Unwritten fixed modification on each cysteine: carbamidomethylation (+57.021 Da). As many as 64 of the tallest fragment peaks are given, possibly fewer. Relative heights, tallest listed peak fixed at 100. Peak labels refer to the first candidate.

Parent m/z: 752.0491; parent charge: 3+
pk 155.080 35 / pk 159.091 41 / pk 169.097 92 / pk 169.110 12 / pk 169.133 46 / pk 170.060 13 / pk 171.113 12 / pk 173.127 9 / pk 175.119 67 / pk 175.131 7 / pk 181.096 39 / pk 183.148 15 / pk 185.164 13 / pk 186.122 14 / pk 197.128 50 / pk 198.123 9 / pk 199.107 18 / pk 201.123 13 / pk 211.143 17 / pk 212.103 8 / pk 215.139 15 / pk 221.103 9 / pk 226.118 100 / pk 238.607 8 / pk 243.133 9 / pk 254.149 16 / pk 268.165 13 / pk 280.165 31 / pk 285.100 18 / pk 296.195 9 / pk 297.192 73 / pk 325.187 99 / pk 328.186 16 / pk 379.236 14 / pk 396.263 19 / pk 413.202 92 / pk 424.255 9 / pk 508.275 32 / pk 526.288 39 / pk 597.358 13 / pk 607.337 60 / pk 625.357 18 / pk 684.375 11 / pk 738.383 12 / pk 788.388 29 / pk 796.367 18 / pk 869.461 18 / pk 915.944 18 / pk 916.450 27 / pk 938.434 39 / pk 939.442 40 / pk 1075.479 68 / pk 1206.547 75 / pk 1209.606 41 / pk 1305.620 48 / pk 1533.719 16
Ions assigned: 175.119 (y1), 508.275 (y3), 607.337 (y4), 938.434 (y7), 1075.479 (y8), 1206.547 (y9), 1305.620 (y10), 1533.719 (y12), 915.944 (y15^2), 254.149 (b3), 325.187 (b4), 424.255 (b5), 297.192 (a4), 396.263 (a5), 226.118 (int. GPA), 268.165 (int. PAV), 328.186 (int. VDL), 413.202 (int. PTVD), 526.288 (int. PTVDL), 625.357 (int. PTVDLV), 159.091 (W immonium), 916.450 (y15^2 iso1), 939.442 (y7 iso1)
Candidates, best first:
#1 VGPAVPTVDLVMHSEDVFWR (confidence 99%)
Modified residues: none | Error: +0.1 ppm | Intensity explained: 60% | Cleavages seen: 11 of 19 | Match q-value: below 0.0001 | Protein match: Probable aspartic proteinase GIP1 (GIP1, I1JNS6)

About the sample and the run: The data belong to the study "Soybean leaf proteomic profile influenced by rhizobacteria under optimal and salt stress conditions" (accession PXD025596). This one is from Glycine max. Sample conditions: material: leaf; setting: growth chamber, vermiculite; time: 28 days after planting. Digestion was done with trypsin. The experiment used Q Exactive HF as its mass spectrometer.